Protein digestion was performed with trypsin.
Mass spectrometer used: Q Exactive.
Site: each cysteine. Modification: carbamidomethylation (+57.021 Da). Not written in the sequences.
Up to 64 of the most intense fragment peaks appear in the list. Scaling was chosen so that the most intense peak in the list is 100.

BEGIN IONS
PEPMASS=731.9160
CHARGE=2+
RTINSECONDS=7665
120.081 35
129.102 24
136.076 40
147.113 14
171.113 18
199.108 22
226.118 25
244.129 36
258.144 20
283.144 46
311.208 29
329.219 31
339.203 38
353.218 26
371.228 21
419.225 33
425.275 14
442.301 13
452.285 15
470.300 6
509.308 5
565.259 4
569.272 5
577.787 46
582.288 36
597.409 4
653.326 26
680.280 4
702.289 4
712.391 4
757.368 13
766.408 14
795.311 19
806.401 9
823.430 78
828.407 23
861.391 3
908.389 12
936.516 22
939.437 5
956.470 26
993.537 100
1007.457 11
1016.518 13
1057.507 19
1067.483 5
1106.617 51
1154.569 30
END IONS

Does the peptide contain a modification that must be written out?
None.

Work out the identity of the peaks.
y1 +K at 147.11, y4 +ANS at 419.23, y5 +Y at 582.29, y6 +A at 653.33, y7 +L at 766.41, y8 +G at 823.43, y9 +L at 936.52, y10 +G at 993.54, y11 +L at 1106.62, b3 +VGS at 244.13, b5 +IL at 470.30, y5-NH3 at 565.26, y8-NH3 at 806.40, b3-H2O at 226.12, b4-H2O at 339.20, b5-H2O at 452.29, b6-H2O at 509.31, a2 at 129.10, a5 at 442.30, internal LG at 171.11, internal GSI at 258.14, internal GSIL at 371.23, Y immonium at 136.08

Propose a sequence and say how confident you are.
{"VGSILGLGLAYANSK": "high, 99%"}
Probable co-eluting peptide: LDPNMMPSAVQVIDDDSSTR, 3+, precursor 731.01. Ions: y6 at 680.28, b6 at 702.29, y7 at 795.31, y8 at 908.39, y9 at 1007.46